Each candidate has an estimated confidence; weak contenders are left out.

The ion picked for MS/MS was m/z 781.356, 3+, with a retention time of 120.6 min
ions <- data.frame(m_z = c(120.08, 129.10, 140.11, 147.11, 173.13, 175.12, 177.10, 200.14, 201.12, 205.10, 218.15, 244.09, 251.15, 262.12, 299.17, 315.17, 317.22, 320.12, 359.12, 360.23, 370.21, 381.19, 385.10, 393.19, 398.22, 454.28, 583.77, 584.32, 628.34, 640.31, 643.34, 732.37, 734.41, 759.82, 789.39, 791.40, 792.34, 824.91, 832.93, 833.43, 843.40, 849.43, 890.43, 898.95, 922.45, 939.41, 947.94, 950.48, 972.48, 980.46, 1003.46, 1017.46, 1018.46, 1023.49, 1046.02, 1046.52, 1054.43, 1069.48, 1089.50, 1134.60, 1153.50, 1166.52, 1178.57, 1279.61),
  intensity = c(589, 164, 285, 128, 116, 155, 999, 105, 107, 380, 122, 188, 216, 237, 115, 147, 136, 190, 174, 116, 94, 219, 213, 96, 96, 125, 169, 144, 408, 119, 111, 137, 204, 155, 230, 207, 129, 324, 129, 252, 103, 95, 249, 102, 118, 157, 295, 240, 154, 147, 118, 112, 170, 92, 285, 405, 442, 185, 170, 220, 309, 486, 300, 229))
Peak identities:
- y1, 147.11
- y3, 317.22
- y4, 454.28
- y7, 843.40
- y8, 980.46
- y10, 1166.52
- y10(2+), 583.77
- y11, 1279.61
- y11(2+), 640.31
- y12(2+), 732.37
- y13(2+), 789.39
- y14(2+), 824.91
- y15(2+), 890.43
- y16(2+), 947.94
- y18(2+), 1069.48
- b2, 205.10
- b3, 320.12
- y1-18, 129.10
- y17-17(2+), 1003.46
- a2, 177.10
- int(DQ), 244.09
- int(NK[+56.0262]), 299.17
- int(DQD), 359.12
- int(ANK[+56.0262]), 370.21
- imm(F), 120.08
Top hit: GFDQDMANK[+56.0262]IGEHMEEHGIK
Chance of being right: 90%
Elemental formula: C99H152N28O34S2 | Calculated mass: 2341.0467 Da | Intensity explained: 45% | Bond coverage: 14 of 19 | Protein match: Thioredoxin reductase 1, cytoplasmic (TXNRD1, Q16881) | Residues: 377-396 | Organism: Homo sapiens | Precursor neutral mass: 2341.046 Da | Order not shown by the fragments: G1-F2, G11-E12, M14-E16, G18-I19

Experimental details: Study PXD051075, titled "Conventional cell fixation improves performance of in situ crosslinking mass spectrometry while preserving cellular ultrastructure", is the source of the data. Species listed for the study: Escherichia coli and Homo sapiens. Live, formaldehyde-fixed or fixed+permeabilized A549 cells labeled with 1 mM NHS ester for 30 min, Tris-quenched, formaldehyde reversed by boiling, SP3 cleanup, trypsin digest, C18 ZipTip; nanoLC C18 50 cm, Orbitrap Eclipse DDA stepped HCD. Conditions of this sample: strain: A549; material: cells; treatment: 4% formaldehyde fixation; dose: 1 mM labeling reagent; time: 30 min labeling; medium: Ham's F-12K with 10% FBS. The proteins were cleaved with trypsin. Mass spectrometer Orbitrap Eclipse, fragmentation HCD.